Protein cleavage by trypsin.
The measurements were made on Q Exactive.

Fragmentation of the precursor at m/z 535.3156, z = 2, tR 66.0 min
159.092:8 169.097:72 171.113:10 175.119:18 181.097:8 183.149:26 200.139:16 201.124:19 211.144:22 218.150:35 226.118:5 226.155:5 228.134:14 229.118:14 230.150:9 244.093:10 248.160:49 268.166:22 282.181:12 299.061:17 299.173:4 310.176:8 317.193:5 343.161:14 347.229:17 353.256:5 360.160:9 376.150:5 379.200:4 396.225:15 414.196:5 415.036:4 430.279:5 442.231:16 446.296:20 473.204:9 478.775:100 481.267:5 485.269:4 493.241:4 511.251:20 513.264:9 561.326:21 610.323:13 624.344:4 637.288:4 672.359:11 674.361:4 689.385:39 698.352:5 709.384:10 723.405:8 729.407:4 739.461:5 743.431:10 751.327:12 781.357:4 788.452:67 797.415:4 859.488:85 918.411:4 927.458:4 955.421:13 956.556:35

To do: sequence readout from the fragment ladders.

The neutral mass is 1068.617 Da for the 2+ precursor at m/z 535.3156.

y series, read from the C-terminus, starting from water plus a proton (19.018):
y2 248.160: +229.142 = a gap that fits K + T (order open)
y3 347.229: +99.069 = V
y4 446.296: +99.067 = V
y5 561.326: +115.030 = D
y6 689.385: +128.059 = Q
y7 788.452: +99.067 = V
y8 859.488: +71.036 = A
Intact peptide (MH+) less the final y ion: 210.14 = a gap that fits L/I + P (order open)

b series | from N-terminus | start H+ (1.007):
b2 211.144: +210.137 = a gap that fits L/I + P (order open)
b3 282.181: +71.037 = A
b? 723.405: +441.224 = a gap that this step does not resolve
End of the b ladder to MH+ - H2O: 328.21 = a gap that this step does not resolve

Reading, N- to C-terminus: [210.137 Da]AVQDVV[229.142 Da] (unresolved stretches are given as masses).

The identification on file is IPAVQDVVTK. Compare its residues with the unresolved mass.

210.137: IP, 210.137 by calculation
229.142: TK, 229.143 by calculation
Peptide mass: 1068.618 Da (calculated).

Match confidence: 99%
Annotated peaks:
248.160 → y2
347.229 → y3
446.296 → y4
561.326 → y5
689.385 → y6
788.452 → y7
859.488 → y8
478.775 → y9^2+
211.144 → b2
282.181 → b3
723.405 → b7
230.150 → y2-H2O
672.359 → y6-NH3
183.149 → a2
169.097 → int PA
171.113 → int AV
200.139 → int VQ-CO
201.124 → int VT
228.134 → int VQ
244.093 → int QD
268.166 → int PAV
299.173 → int AVQ
343.161 → int VQD
396.225 → int PAVQ
414.196 → int AVQD
442.231 → int VQDV
511.251 → int PAVQD
610.323 → int PAVQDV